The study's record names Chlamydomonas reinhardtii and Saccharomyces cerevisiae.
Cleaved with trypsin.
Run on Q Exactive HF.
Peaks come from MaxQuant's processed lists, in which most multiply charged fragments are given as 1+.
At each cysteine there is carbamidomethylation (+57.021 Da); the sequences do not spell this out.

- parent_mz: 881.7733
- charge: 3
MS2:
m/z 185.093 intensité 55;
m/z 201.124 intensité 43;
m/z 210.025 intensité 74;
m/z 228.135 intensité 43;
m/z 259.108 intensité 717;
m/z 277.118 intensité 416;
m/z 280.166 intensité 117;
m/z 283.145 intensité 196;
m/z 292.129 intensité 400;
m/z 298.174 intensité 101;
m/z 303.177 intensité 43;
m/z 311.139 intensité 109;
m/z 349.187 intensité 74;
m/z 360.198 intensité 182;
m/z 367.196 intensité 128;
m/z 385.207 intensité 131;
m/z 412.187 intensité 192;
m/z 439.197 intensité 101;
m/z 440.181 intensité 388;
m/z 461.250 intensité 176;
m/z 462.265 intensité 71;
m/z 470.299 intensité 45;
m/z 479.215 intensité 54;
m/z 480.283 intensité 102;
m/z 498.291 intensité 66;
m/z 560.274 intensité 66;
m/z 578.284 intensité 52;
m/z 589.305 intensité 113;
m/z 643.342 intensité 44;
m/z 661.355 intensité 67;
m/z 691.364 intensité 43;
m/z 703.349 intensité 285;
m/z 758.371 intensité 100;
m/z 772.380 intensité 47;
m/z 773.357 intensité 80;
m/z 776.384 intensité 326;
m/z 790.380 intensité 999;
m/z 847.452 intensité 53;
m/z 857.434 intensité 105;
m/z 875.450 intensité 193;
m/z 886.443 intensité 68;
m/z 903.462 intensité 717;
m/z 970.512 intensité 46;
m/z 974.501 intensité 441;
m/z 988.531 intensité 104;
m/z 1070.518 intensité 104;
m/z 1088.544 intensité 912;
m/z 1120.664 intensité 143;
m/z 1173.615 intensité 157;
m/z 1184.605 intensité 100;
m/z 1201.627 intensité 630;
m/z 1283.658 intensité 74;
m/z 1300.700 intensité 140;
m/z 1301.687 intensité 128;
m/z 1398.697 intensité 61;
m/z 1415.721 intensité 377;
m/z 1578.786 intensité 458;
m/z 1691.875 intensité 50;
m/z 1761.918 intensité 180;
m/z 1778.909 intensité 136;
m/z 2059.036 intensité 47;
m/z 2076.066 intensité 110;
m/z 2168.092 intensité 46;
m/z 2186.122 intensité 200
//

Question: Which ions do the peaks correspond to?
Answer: 303.177 y2 +QR; 360.198 y3 +G; 461.250 y4 +T; 589.305 y5 +Q; 703.349 y6 +N; 790.380 y7 +S; 903.462 y8 +L; 974.501 y9 +A; 1088.544 y10 +N; 1201.627 y11 +L; 1300.700 y12 +V; 1415.721 y13 +D; 1578.786 y14 +Y; 1691.875 y15 +L; 1778.909 y16 +S; 2076.066 y19 +PSL; 277.118 b2 +(+42.01)-SF; 440.181 b3 +Y; 773.357 y7-NH3; 886.443 y8-NH3; 1184.605 y11-NH3; 1283.658 y12-NH3; 1398.697 y13-NH3; 2059.036 y19-NH3; 2186.122 y20-H2O; 259.108 b2-H2O; 412.187 a3; 185.093 PS internal; 201.124 SL internal; 228.135 LN internal; 280.166 PSL-H2O internal; 283.145 FY-CO internal; 292.129 YQ internal; 298.174 PSL internal; 311.139 FY internal; 385.207 PSLS internal; 439.197 FYQ internal; 479.215 SLYD internal; 498.291 PSLSL internal; 661.355 PSLSLY internal

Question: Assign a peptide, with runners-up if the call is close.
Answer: (+42.01)-SFYQPSLSLYDVLNALSNQTGQR [near certain]

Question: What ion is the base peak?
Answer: m/z 790.380 represents y7, namely the last 7 residues (SNQTGQR), charge 1+.

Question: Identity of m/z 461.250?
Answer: m/z: 461.250 | Ion: y4 | Description: the last 4 residues (TGQR), charge 1+

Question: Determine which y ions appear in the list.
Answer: y2, y3, y4, y5, y6, y7, y8, y9, y10, y11, y12, y13, y14, y15, y16 and y19.

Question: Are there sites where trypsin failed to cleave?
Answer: The peptide contains none.